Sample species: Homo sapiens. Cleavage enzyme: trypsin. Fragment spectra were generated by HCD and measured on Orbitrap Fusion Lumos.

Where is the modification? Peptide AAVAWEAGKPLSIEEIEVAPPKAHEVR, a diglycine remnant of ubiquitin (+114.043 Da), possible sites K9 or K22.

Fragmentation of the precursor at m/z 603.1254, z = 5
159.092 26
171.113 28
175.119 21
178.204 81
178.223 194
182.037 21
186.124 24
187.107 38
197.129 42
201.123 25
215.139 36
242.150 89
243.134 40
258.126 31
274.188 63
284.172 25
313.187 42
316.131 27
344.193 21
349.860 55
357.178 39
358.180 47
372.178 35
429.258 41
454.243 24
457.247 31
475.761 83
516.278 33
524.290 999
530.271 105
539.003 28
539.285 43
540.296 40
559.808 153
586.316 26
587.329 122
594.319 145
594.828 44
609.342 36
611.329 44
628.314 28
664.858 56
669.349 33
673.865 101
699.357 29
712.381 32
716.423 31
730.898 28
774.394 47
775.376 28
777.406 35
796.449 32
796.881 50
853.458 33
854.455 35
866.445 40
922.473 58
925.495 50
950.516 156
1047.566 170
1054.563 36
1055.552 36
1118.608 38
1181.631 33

It sits on K22: AAVAWEAGKPLSIEEIEVAPPK(gg)AHEVR. Evidence: y8 2+ at 524.290, y9 2+ at 559.808 and y8 at 1047.566. Fits K22. Does not fit K9.

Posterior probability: 99%
Explained peaks: 524.290 y8 2+, 1047.566 y8, 950.516 y7, 559.808 y9 2+, 673.865 y11 2+, 242.150 b3, 475.761 y7 2+, 274.188 y2, 664.858 y11-H2O 2+, 349.860 y8 3+, 774.394 int(PPK(gg)AHE), 611.329 y5, 539.285 b11-NH3 2+, 313.187 b4, 866.445 b9-H2O, 243.134 int(IE), 540.296 y4, 1118.608 y9, 215.139 int(IE-CO), 1055.552 y18-H2O 2+, 609.342 y10 2+, 854.455 y6 iso1, 372.178 int(IEE), 669.349 int(PLSIEE), 853.458 y6, 1181.631 b12, 712.381 b14 2+, 258.126 int(AW), 699.357 b7, 628.314 b6, 171.113 int(AV), 316.131 int(WE), 159.092 Imm-W, 201.123 int(LS), 186.124 int(GK), 175.119 y1